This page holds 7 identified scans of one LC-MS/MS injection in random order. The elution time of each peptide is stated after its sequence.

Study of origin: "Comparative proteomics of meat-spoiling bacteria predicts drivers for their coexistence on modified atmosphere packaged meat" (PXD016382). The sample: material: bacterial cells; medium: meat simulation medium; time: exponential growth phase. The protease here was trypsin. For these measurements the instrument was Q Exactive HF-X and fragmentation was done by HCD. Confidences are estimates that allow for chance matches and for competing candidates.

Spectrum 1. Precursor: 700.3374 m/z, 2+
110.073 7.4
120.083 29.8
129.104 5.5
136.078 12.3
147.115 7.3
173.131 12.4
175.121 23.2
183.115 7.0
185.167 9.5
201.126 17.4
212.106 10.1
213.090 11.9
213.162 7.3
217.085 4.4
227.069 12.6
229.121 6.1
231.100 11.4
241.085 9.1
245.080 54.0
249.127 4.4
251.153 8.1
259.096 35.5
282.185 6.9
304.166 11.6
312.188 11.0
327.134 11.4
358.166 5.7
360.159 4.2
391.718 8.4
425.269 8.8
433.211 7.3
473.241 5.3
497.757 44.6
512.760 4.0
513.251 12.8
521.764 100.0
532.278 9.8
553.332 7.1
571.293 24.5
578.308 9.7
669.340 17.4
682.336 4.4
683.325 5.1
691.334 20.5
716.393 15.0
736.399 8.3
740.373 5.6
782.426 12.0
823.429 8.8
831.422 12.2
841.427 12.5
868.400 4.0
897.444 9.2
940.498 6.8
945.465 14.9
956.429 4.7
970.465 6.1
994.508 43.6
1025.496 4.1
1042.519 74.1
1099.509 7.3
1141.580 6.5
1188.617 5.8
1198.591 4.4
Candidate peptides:
1. EEFPDLHVEER [99%]
Fragment ions:
110.073 7.4 "imm. H"
120.083 29.8 "imm. F"
129.104 5.5 "?"
136.078 12.3 "?"
147.115 7.3 "?"
173.131 12.4 "?"
175.121 23.2 "y1"
183.115 7.0 "?"
185.167 9.5 "?"
201.126 17.4 "?"
212.106 10.1 "?"
213.090 11.9 "?"
213.162 7.3 "?"
217.085 4.4 "?"
227.069 12.6 "?"
229.121 6.1 "?"
231.100 11.4 "a2"
241.085 9.1 "b2-H2O"
245.080 54.0 "?"
249.127 4.4 "?"
251.153 8.1 "?"
259.096 35.5 "b2"
282.185 6.9 "?"
304.166 11.6 "y2"
312.188 11.0 "?"
327.134 11.4 "?"
358.166 5.7 "int(VEE)"
360.159 4.2 "int(FPD)"
391.718 8.4 "y6²⁺"
425.269 8.8 "?"
433.211 7.3 "y3"
473.241 5.3 "?"
497.757 44.6 "y8²⁺"
512.760 4.0 "?"
513.251 12.8 "?"
521.764 100.0 "?"
532.278 9.8 "y4"
553.332 7.1 "?"
571.293 24.5 "y9²⁺"
578.308 9.7 "?"
669.340 17.4 "y5"
682.336 4.4 "?"
683.325 5.1 "?"
691.334 20.5 "prec-H2O²⁺"
716.393 15.0 "?"
736.399 8.3 "?"
740.373 5.6 "?"
782.426 12.0 "y6"
823.429 8.8 "?"
831.422 12.2 "?"
841.427 12.5 "?"
868.400 4.0 "b7"
897.444 9.2 "?"
940.498 6.8 "?"
945.465 14.9 "?"
956.429 4.7 "?"
970.465 6.1 "?"
994.508 43.6 "y8"
1025.496 4.1 "?"
1042.519 74.1 "?"
1099.509 7.3 "?"
1141.580 6.5 "y9"
1188.617 5.8 "?"
1198.591 4.4 "?"
Another precursor seems to contribute: LVTFVTGEEHIR, charge 2, m/z 700.89; its peaks: b2 213.16, y3 425.27, y7 841.43, y8 940.50, y10 1188.62
RT (min): 43.3

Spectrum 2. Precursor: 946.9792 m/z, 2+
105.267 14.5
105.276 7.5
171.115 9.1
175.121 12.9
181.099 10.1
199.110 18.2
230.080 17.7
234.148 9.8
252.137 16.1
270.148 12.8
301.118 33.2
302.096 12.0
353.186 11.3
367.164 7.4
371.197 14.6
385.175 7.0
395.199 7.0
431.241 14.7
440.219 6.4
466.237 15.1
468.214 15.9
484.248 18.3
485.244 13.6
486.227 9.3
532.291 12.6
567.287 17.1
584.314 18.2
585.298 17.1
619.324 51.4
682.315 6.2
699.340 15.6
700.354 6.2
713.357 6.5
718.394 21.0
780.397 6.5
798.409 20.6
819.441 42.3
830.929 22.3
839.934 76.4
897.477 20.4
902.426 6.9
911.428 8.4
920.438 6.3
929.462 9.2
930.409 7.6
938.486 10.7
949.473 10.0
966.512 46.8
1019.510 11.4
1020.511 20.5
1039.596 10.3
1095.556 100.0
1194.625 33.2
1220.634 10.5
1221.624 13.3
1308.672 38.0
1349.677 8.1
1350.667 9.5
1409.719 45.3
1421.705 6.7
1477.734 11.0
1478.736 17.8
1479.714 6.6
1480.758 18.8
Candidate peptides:
1. VDPTATNVEFTVSTGAQR [99%]
Fragment ions:
105.267 14.5 "?"
105.276 7.5 "?"
171.115 9.1 "int(PT-CO)"
175.121 12.9 "y1"
181.099 10.1 "int(PT-H2O)"
199.110 18.2 "int(PT)"
230.080 17.7 "?"
234.148 9.8 "?"
252.137 16.1 "int(PTA-H2O)"
270.148 12.8 "int(PTA)"
301.118 33.2 "?"
302.096 12.0 "?"
353.186 11.3 "?"
367.164 7.4 "?"
371.197 14.6 "int(PTAT)"
385.175 7.0 "int(DPTA)"
395.199 7.0 "b4-H2O"
431.241 14.7 "y4"
440.219 6.4 "?"
466.237 15.1 "b5-H2O"
468.214 15.9 "?"
484.248 18.3 "b5"
485.244 13.6 "int(PTATN)"
486.227 9.3 "?"
532.291 12.6 "y5"
567.287 17.1 "b6-H2O"
584.314 18.2 "int(PTATNV)"
585.298 17.1 "b6"
619.324 51.4 "y6"
682.315 6.2 "b7-NH3"
699.340 15.6 "b7"
700.354 6.2 "?"
713.357 6.5 "?"
718.394 21.0 "y7"
780.397 6.5 "b8-H2O"
798.409 20.6 "b8"
819.441 42.3 "y8"
830.929 22.3 "y16-H2O²⁺"
839.934 76.4 "y16²⁺"
897.477 20.4 "?"
902.426 6.9 "?"
911.428 8.4 "?"
920.438 6.3 "?"
929.462 9.2 "?"
930.409 7.6 "?"
938.486 10.7 "?"
949.473 10.0 "?"
966.512 46.8 "y9"
1019.510 11.4 "?"
1020.511 20.5 "?"
1039.596 10.3 "?"
1095.556 100.0 "y10"
1194.625 33.2 "y11"
1220.634 10.5 "?"
1221.624 13.3 "?"
1308.672 38.0 "y12"
1349.677 8.1 "?"
1350.667 9.5 "?"
1409.719 45.3 "y13"
1421.705 6.7 "?"
1477.734 11.0 "?"
1478.736 17.8 "?"
1479.714 6.6 "?"
1480.758 18.8 "y14"
RT (min): 45.1

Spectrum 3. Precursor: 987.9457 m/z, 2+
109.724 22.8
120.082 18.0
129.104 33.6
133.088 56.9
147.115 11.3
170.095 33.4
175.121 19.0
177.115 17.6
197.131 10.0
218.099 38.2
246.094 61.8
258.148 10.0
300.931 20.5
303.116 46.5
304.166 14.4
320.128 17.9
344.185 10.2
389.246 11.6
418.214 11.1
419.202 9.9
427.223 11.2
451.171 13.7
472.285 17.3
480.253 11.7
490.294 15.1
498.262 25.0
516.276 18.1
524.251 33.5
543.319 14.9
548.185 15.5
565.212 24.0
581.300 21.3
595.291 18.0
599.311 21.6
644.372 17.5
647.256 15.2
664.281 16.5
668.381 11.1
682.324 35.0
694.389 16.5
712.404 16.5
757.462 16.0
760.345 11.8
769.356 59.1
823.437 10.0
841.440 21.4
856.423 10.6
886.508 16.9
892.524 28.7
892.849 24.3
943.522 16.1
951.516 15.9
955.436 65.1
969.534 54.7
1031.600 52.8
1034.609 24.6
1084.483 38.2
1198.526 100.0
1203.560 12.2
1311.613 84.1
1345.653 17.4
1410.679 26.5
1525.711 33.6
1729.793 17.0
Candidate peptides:
1. NMGFDVLNEWSSAGYER [99%]
Fragment ions:
109.724 22.8 "?"
120.082 18.0 "imm. F"
129.104 33.6 "?"
133.088 56.9 "?"
147.115 11.3 "?"
170.095 33.4 "?"
175.121 19.0 "y1"
177.115 17.6 "?"
197.131 10.0 "?"
218.099 38.2 "a2"
246.094 61.8 "b2"
258.148 10.0 "?"
300.931 20.5 "?"
303.116 46.5 "b3"
304.166 14.4 "y2"
320.128 17.9 "int(GFD)"
344.185 10.2 "?"
389.246 11.6 "?"
418.214 11.1 "?"
419.202 9.9 "?"
427.223 11.2 "?"
451.171 13.7 "int(MGFD)"
472.285 17.3 "?"
480.253 11.7 "?"
490.294 15.1 "?"
498.262 25.0 "?"
516.276 18.1 "?"
524.251 33.5 "y4"
543.319 14.9 "?"
548.185 15.5 "b5-NH3"
565.212 24.0 "b5"
581.300 21.3 "?"
595.291 18.0 "y5"
599.311 21.6 "?"
644.372 17.5 "?"
647.256 15.2 "b6-NH3"
664.281 16.5 "b6"
668.381 11.1 "?"
682.324 35.0 "y6"
694.389 16.5 "?"
712.404 16.5 "?"
757.462 16.0 "?"
760.345 11.8 "b7-NH3"
769.356 59.1 "y7"
823.437 10.0 "?"
841.440 21.4 "?"
856.423 10.6 "?"
886.508 16.9 "?"
892.524 28.7 "?"
892.849 24.3 "?"
943.522 16.1 "?"
951.516 15.9 "?"
955.436 65.1 "y8"
969.534 54.7 "?"
1031.600 52.8 "?"
1034.609 24.6 "?"
1084.483 38.2 "y9"
1198.526 100.0 "y10"
1203.560 12.2 "?"
1311.613 84.1 "y11"
1345.653 17.4 "?"
1410.679 26.5 "y12"
1525.711 33.6 "y13"
1729.793 17.0 "y15"
RT (min): 58.8

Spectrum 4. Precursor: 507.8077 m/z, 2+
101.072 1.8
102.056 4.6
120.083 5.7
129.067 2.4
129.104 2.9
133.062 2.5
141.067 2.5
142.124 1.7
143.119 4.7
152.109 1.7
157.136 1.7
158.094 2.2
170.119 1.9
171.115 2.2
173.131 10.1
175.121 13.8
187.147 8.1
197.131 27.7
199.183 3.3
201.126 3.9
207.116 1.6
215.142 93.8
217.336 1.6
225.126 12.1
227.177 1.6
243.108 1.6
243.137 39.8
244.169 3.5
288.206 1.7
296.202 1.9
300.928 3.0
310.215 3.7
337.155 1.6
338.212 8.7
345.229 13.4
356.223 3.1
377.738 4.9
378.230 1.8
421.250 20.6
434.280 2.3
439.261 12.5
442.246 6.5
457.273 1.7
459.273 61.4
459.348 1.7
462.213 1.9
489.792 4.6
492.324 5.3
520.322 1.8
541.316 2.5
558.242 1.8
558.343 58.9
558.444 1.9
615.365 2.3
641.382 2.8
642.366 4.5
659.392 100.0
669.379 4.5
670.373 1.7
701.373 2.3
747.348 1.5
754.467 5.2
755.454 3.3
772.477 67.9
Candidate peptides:
1. ELLTVNGIR [99%]
Fragment ions:
101.072 1.8 "?"
102.056 4.6 "a1"
120.083 5.7 "?"
129.067 2.4 "?"
129.104 2.9 "?"
133.062 2.5 "?"
141.067 2.5 "?"
142.124 1.7 "?"
143.119 4.7 "int(GI-CO)"
152.109 1.7 "?"
157.136 1.7 "?"
158.094 2.2 "y1-NH3"
170.119 1.9 "?"
171.115 2.2 "int(GI)"
173.131 10.1 "int(TV-CO)"
175.121 13.8 "y1"
187.147 8.1 "?"
197.131 27.7 "?"
199.183 3.3 "int(LL-CO)"
201.126 3.9 "int(TV)"
207.116 1.6 "?"
215.142 93.8 "a2"
217.336 1.6 "?"
225.126 12.1 "b2-H2O"
227.177 1.6 "int(LL)"
243.108 1.6 "?"
243.137 39.8 "b2"
244.169 3.5 "?"
288.206 1.7 "y2"
296.202 1.9 "?"
300.928 3.0 "?"
310.215 3.7 "?"
337.155 1.6 "?"
338.212 8.7 "b3-H2O"
345.229 13.4 "y3"
356.223 3.1 "b3"
377.738 4.9 "y7-H2O²⁺"
378.230 1.8 "y7-NH3²⁺"
421.250 20.6 "?"
434.280 2.3 "y8-H2O²⁺"
439.261 12.5 "b4-H2O"
442.246 6.5 "y4-NH3"
457.273 1.7 "b4"
459.273 61.4 "y4"
459.348 1.7 "?"
462.213 1.9 "?"
489.792 4.6 "?"
492.324 5.3 "?"
520.322 1.8 "?"
541.316 2.5 "y5-NH3"
558.242 1.8 "?"
558.343 58.9 "y5"
558.444 1.9 "?"
615.365 2.3 "?"
641.382 2.8 "y6-H2O"
642.366 4.5 "y6-NH3"
659.392 100.0 "y6"
669.379 4.5 "?"
670.373 1.7 "?"
701.373 2.3 "?"
747.348 1.5 "?"
754.467 5.2 "y7-H2O"
755.454 3.3 "y7-NH3"
772.477 67.9 "y7"
RT (min): 45.9

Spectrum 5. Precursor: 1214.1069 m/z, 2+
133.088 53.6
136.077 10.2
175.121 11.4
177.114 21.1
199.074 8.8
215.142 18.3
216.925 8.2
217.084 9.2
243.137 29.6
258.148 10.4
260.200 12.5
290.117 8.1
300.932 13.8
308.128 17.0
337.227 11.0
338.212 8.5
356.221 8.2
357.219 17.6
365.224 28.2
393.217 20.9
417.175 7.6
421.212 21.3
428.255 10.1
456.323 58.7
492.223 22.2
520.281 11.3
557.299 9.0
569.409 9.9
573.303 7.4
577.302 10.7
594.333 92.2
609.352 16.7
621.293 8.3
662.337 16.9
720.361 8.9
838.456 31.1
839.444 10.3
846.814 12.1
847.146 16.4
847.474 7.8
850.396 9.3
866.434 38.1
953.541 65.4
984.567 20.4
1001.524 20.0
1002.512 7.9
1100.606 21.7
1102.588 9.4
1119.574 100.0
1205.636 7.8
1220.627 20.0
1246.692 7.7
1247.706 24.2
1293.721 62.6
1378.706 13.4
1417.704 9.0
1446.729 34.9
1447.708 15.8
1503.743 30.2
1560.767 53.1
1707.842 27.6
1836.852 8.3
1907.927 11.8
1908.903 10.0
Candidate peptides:
1. YSGLVAEFGGPETPGVGFGIGMER [99%]
Fragment ions:
133.088 53.6 "?"
136.077 10.2 "imm. Y"
175.121 11.4 "y1"
177.114 21.1 "?"
199.074 8.8 "?"
215.142 18.3 "?"
216.925 8.2 "?"
217.084 9.2 "?"
243.137 29.6 "?"
258.148 10.4 "int(SGL)"
260.200 12.5 "?"
290.117 8.1 "b3-H2O"
300.932 13.8 "?"
308.128 17.0 "b3"
337.227 11.0 "?"
338.212 8.5 "?"
356.221 8.2 "?"
357.219 17.6 "int(SGLV)"
365.224 28.2 "?"
393.217 20.9 "a4"
417.175 7.6 "?"
421.212 21.3 "b4"
428.255 10.1 "?"
456.323 58.7 "?"
492.223 22.2 "y4"
520.281 11.3 "b5"
557.299 9.0 "?"
569.409 9.9 "?"
573.303 7.4 "b6-H2O"
577.302 10.7 "?"
594.333 92.2 "?"
609.352 16.7 "?"
621.293 8.3 "?"
662.337 16.9 "y6"
720.361 8.9 "b7"
838.456 31.1 "?"
839.444 10.3 "?"
846.814 12.1 "?"
847.146 16.4 "?"
847.474 7.8 "?"
850.396 9.3 "?"
866.434 38.1 "y8"
953.541 65.4 "?"
984.567 20.4 "?"
1001.524 20.0 "?"
1002.512 7.9 "?"
1100.606 21.7 "?"
1102.588 9.4 "?"
1119.574 100.0 "y11"
1205.636 7.8 "?"
1220.627 20.0 "y12"
1246.692 7.7 "?"
1247.706 24.2 "?"
1293.721 62.6 "?"
1378.706 13.4 "?"
1417.704 9.0 "?"
1446.729 34.9 "y14"
1447.708 15.8 "?"
1503.743 30.2 "y15"
1560.767 53.1 "y16"
1707.842 27.6 "y17"
1836.852 8.3 "y18"
1907.927 11.8 "y19"
1908.903 10.0 "?"
RT (min): 60.4

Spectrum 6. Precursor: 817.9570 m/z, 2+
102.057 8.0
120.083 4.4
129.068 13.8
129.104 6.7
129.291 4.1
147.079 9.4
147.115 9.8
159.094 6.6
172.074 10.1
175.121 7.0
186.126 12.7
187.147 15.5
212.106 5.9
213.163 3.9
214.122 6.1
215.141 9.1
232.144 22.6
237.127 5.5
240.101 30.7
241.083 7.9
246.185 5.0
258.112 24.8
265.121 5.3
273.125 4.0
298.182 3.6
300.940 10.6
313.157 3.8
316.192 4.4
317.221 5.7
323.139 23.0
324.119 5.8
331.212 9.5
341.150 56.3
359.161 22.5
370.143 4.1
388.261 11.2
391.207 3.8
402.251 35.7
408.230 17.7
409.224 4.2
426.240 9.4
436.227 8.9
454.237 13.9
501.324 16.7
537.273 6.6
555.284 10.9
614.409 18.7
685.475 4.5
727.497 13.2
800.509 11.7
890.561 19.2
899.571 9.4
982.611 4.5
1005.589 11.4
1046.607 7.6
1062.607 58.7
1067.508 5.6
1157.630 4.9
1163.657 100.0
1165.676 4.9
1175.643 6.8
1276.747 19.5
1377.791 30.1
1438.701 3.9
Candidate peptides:
1. EQTITGDYLLVAVGR [90%]
Fragment ions:
102.057 8.0 "a1"
120.083 4.4 "?"
129.068 13.8 "?"
129.104 6.7 "?"
129.291 4.1 "?"
147.079 9.4 "?"
147.115 9.8 "?"
159.094 6.6 "?"
172.074 10.1 "?"
175.121 7.0 "y1"
186.126 12.7 "?"
187.147 15.5 "int(TI-CO)"
212.106 5.9 "?"
213.163 3.9 "int(LV)"
214.122 6.1 "?"
215.141 9.1 "int(TI)"
232.144 22.6 "y2"
237.127 5.5 "?"
240.101 30.7 "b2-H2O"
241.083 7.9 "b2-NH3"
246.185 5.0 "?"
258.112 24.8 "b2"
265.121 5.3 "?"
273.125 4.0 "?"
298.182 3.6 "int(TIT-H2O)"
300.940 10.6 "?"
313.157 3.8 "?"
316.192 4.4 "int(TIT)"
317.221 5.7 "?"
323.139 23.0 "?"
324.119 5.8 "?"
331.212 9.5 "y3"
341.150 56.3 "b3-H2O"
359.161 22.5 "b3"
370.143 4.1 "?"
388.261 11.2 "?"
391.207 3.8 "?"
402.251 35.7 "y4"
408.230 17.7 "?"
409.224 4.2 "?"
426.240 9.4 "?"
436.227 8.9 "?"
454.237 13.9 "b4-H2O"
501.324 16.7 "y5"
537.273 6.6 "?"
555.284 10.9 "b5-H2O"
614.409 18.7 "y6"
685.475 4.5 "?"
727.497 13.2 "y7"
800.509 11.7 "?"
890.561 19.2 "y8"
899.571 9.4 "?"
982.611 4.5 "?"
1005.589 11.4 "y9"
1046.607 7.6 "?"
1062.607 58.7 "y10"
1067.508 5.6 "?"
1157.630 4.9 "?"
1163.657 100.0 "y11"
1165.676 4.9 "?"
1175.643 6.8 "?"
1276.747 19.5 "y12"
1377.791 30.1 "y13"
1438.701 3.9 "?"
Another precursor seems to contribute: GNTDAEM(+15.99)VDALIAAVK, charge 2, m/z 817.42; its peaks: y1 147.12, b2 172.07, y2 246.19, b3 273.13, y3 317.22, y4 388.26, y9 899.57, y10 1046.61, y11 1175.64
RT (min): 56.9

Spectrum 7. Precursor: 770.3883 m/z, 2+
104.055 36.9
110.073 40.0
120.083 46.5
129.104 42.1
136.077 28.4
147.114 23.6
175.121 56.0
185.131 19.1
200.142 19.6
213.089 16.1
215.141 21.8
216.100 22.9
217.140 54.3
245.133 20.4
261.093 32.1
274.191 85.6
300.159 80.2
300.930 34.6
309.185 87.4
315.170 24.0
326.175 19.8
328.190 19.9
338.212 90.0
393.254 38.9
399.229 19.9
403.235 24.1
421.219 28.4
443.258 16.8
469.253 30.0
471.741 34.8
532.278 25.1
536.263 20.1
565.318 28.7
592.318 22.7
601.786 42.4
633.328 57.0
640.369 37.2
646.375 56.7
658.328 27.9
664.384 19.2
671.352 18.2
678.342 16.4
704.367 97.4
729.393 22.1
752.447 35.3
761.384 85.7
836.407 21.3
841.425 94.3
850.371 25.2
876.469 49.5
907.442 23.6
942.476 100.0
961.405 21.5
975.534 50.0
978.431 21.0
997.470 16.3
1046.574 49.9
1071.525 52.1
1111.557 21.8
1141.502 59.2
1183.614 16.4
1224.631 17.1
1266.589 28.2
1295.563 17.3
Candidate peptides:
1. (-17.03)-QLLMETHATEEVR [99%]
Fragment ions:
104.055 36.9 "imm. M"
110.073 40.0 "imm. H"
120.083 46.5 "?"
129.104 42.1 "?"
136.077 28.4 "?"
147.114 23.6 "?"
175.121 56.0 "y1"
185.131 19.1 "?"
200.142 19.6 "?"
213.089 16.1 "?"
215.141 21.8 "?"
216.100 22.9 "?"
217.140 54.3 "int(LM-CO)"
245.133 20.4 "int(LM)"
261.093 32.1 "int(ME)"
274.191 85.6 "y2"
300.159 80.2 "?"
300.930 34.6 "?"
309.185 87.4 "?"
315.170 24.0 "?"
326.175 19.8 "?"
328.190 19.9 "?"
338.212 90.0 "b3"
393.254 38.9 "?"
399.229 19.9 "?"
403.235 24.1 "y3"
421.219 28.4 "y7²⁺"
443.258 16.8 "?"
469.253 30.0 "b4"
471.741 34.8 "y8²⁺"
532.278 25.1 "y4"
536.263 20.1 "y9²⁺"
565.318 28.7 "?"
592.318 22.7 "?"
601.786 42.4 "y10²⁺"
633.328 57.0 "y5"
640.369 37.2 "?"
646.375 56.7 "?"
658.328 27.9 "y11²⁺"
664.384 19.2 "?"
671.352 18.2 "?"
678.342 16.4 "?"
704.367 97.4 "y6"
729.393 22.1 "?"
752.447 35.3 "?"
761.384 85.7 "prec-H2O²⁺"
836.407 21.3 "b7"
841.425 94.3 "y7"
850.371 25.2 "?"
876.469 49.5 "?"
907.442 23.6 "b8"
942.476 100.0 "y8"
961.405 21.5 "?"
975.534 50.0 "?"
978.431 21.0 "?"
997.470 16.3 "?"
1046.574 49.9 "?"
1071.525 52.1 "y9"
1111.557 21.8 "?"
1141.502 59.2 "?"
1183.614 16.4 "?"
1224.631 17.1 "?"
1266.589 28.2 "b11"
1295.563 17.3 "?"
RT (min): 48.3